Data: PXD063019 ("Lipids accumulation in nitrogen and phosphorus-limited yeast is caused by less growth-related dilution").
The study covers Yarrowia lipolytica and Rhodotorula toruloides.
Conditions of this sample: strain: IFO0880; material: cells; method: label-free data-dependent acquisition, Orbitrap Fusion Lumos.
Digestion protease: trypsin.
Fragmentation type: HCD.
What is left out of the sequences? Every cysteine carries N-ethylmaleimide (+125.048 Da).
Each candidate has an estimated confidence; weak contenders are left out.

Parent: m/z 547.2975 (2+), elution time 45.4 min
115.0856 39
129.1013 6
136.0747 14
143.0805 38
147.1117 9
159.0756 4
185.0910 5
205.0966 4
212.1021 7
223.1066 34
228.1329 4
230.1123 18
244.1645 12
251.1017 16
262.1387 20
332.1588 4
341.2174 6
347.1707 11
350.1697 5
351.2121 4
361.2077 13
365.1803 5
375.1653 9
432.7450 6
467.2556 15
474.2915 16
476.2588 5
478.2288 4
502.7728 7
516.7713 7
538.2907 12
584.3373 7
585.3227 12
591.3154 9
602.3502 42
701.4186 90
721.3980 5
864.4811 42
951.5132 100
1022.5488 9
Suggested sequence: AASYVQLVDK (0.99)
Modified residues: none
Molecular formula: C49H80N12O16
Precursor error: -1.0 ppm
Residues whose order the peaks leave open: none
Marked peaks: {"147.1117": "y1", "262.1387": "y2", "361.2077": "y3", "474.2915": "y4", "602.3502": "y5", "701.4186": "y6", "351.2121": "y6^2", "864.4811": "y7", "432.7450": "y7^2", "951.5132": "y8", "476.2588": "y8^2", "1022.5488": "y9", "143.0805": "b2", "230.1123": "b3", "129.1013": "y1-H2O", "584.3373": "y5-H2O", "585.3227": "y5-NH3", "467.2556": "y8-H2O^2", "502.7728": "y9-H2O^2", "212.1021": "b3-H2O", "375.1653": "b4-H2O", "115.0856": "a2", "538.2907": "precursor-H2O^2", "159.0756": "AS internal", "223.1066": "SY-CO internal", "228.1329": "VQ internal", "251.1017": "SY internal", "332.1588": "SYV-H2O internal", "341.2174": "VQL internal", "350.1697": "SYV internal", "478.2288": "SYVQ internal", "136.0747": "imm Y"}